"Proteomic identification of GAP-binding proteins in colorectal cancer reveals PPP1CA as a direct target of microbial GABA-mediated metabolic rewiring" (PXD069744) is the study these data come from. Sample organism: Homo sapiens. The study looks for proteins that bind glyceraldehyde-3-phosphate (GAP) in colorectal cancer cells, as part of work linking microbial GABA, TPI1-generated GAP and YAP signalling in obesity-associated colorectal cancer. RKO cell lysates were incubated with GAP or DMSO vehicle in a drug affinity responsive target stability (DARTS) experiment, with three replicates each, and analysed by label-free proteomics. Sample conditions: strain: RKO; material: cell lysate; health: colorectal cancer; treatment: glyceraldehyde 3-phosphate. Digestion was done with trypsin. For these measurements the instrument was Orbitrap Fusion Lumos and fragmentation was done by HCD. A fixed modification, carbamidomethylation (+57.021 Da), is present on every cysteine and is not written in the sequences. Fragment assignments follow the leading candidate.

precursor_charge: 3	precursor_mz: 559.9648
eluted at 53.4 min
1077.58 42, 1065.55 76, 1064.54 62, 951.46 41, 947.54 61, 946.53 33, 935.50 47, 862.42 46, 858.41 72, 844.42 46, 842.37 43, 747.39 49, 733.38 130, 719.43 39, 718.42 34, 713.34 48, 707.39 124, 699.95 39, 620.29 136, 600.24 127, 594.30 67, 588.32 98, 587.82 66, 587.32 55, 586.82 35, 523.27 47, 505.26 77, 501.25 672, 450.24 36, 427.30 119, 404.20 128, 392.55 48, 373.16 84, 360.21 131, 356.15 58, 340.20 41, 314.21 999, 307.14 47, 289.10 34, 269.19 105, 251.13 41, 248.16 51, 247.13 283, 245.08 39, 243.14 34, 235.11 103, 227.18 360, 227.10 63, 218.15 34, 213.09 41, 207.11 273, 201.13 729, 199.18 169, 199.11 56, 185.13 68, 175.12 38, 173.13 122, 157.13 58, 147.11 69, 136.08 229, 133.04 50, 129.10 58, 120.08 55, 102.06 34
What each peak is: 147.11 (y1 +K), 307.14 (y2 +C), 404.20 (y3 +P), 501.25 (y4 +P), 251.13 (y4++), 858.41 (y7 +DEL), 185.13 (b2 +IA), 594.30 (b6), 707.39 (b7 +I), 935.50 (b9 +ID), 1064.54 (b10 +E), 129.10 (y1-H2O), 157.13 (a2), 102.06 (immonium E), 133.04 (immonium C(cam)), 1065.55 (b10 isotope)
Shortlist: {"IATGHNIIDELPPCK": 0.99}
PTMs: only the fixed ones
Bond coverage: 10 of 14
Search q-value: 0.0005
Organism: Homo sapiens
Neutral mass: 1676.873 Da
Order not shown by the fragments: I1-A2, T3-N6